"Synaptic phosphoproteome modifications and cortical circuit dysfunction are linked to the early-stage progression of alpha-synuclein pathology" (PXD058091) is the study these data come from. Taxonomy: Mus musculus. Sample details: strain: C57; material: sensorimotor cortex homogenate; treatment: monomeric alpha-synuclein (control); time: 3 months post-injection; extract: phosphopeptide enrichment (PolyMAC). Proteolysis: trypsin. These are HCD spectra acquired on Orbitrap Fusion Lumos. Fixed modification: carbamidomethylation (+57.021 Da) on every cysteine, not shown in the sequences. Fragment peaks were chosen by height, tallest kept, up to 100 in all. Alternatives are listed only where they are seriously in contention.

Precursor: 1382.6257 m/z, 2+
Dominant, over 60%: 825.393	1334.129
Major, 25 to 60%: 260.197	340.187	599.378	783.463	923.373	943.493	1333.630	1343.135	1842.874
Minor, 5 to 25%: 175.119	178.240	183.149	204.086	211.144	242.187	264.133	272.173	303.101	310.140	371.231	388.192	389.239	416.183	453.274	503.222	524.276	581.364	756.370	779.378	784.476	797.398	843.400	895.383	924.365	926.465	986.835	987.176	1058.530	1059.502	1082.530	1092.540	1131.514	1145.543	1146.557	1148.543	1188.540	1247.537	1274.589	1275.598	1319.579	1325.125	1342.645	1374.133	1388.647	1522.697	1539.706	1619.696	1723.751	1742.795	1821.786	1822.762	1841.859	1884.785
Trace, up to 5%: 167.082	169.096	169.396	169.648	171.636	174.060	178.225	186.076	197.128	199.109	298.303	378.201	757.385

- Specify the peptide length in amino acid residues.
  Length: 23 residues.

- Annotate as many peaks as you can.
    260.197 y(2)
  389.239 y(3)
  599.378 y(5)
  783.463 y(7)
  943.493 y(8)
  1058.530 y(9)
  1145.543 y(10)
  1274.589 y(11)
  1841.859 y(16)
  1131.514 y(19)^2+
  174.060 b(1)
  303.101 b(2)
  416.183 b(3)
  503.222 b(4)
  756.370 b(6)
  923.373 b(7)
  1619.696 b(13)
  242.187 y(2)-H2O
  371.231 y(3)-H2O
  581.364 y(5)-H2O
  926.465 y(8)-NH3
  1082.530 y(19)-H3PO4^2+
  825.393 b(7)-H3PO4
  1148.543 b(10)-H3PO4
  1723.751 b(15)-H3PO4
  388.192 a(3)
  1333.630 precursor-H3PO4^2+
  183.149 int PL-CO
  211.144 int PL
  340.187 int PLE
  453.274 int PLEL
  524.276 int PSPLE
  1275.598 y(11) 13C
  1334.129 precursor-H3PO4^2+ 13C
  1842.874 y(16) 13C

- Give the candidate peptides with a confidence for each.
  [+42.0106]-MELSPRS[+79.9663]PPEMLESDCPSPLELK [secure]

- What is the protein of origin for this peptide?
  Dual specificity calcium/calmodulin-dependent 3',5'-cyclic nucleotide phosphodiesterase 1B (Pde1b, Q01065), residues 1 to 23.

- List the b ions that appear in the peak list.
  b1, b2, b3, b4, b6, b7 and b13.

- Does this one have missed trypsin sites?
  1, C-terminal to R6.

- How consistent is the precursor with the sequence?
  The calculated m/z comes out at 1382.6176, for an error of +5.9 ppm.